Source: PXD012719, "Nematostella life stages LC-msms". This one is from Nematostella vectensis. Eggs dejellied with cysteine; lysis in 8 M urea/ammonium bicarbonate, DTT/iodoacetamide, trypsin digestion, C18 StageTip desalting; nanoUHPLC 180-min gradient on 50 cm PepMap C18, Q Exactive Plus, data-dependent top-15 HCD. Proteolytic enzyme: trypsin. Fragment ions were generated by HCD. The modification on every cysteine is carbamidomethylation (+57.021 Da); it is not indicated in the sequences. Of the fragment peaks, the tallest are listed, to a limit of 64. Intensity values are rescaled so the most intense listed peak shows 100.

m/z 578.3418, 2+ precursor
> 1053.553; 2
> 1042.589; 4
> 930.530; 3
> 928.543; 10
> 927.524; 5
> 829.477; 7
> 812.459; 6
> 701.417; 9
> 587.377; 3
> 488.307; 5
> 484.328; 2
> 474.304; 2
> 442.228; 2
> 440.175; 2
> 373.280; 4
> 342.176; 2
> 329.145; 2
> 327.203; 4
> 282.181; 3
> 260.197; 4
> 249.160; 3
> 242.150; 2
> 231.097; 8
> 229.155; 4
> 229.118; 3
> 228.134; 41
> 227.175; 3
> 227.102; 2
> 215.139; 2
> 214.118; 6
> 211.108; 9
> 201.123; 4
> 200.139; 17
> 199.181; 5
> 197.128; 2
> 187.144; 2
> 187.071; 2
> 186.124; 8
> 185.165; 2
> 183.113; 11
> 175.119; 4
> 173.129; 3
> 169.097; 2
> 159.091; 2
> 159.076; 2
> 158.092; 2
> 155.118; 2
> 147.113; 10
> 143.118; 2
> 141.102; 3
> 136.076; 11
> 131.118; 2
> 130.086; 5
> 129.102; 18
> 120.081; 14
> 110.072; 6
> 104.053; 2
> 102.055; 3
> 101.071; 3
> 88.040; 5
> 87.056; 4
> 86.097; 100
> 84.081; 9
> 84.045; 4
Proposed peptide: INVQNVDLLK
How sure: very high
Modifications: none | Molecular formula: C51H90N14O16 | Precursor error: +2.7 ppm | Matched intensity: 71% | Source protein: JmjC domain-containing protein (NEMVEDRAFT_v1g172835, A7SPF6) | Position in protein: 222-231 | Protein's organism: Nematostella vectensis | Residues whose order the peaks leave open: none
Interpreted peaks: y(1) at 147.113, y(2) at 260.197, y(3) at 373.280, y(4) at 488.307, y(5) at 587.377, y(6) at 701.417, y(7) at 829.477, y(8) at 928.543, y(9) at 1042.589, b(2) at 228.134, b(3) at 327.203, y(1)-H2O at 129.102, y(1)-NH3 at 130.086, b(2)-NH3 at 211.108, a(2) at 200.139, int(NV-CO) at 186.124, int(LL-CO) at 199.181, int(DL-CO) at 201.123, int(NV) at 214.118, int(LL) at 227.175, int(DL) at 229.118, int(NVD) at 329.145, int(NVQ) at 342.176, int(NVDL) at 442.228, immonium Q-NH3 at 84.045, immonium K-NH3 at 84.081, immonium L/I at 86.097, immonium N at 87.056, immonium D at 88.040, immonium Q at 101.071